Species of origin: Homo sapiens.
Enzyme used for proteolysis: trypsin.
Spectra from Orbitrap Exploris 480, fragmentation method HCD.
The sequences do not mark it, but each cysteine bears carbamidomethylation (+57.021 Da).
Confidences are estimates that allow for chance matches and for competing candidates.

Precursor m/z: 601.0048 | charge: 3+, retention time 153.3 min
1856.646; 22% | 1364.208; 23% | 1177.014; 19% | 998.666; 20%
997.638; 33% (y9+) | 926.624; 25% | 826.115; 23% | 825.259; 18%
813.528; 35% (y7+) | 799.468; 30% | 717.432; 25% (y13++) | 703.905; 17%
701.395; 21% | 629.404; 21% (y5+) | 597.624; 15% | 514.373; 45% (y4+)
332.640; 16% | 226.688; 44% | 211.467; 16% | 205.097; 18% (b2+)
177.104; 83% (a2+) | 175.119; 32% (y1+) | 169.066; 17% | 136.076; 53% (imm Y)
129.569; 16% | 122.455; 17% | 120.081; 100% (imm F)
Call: GFYGIEHALALDILIR (0.90)
Modifications: none | Molecular formula: C85H133N21O22 | Intensity explained: 55% | Bond coverage: 7 of 15 | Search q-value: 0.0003 | Protein: General transcription factor IIE subunit 1 (GTF2E1, P29083) | Protein positions: 24-39 | Species: Homo sapiens | Observed mass: 1799.993 Da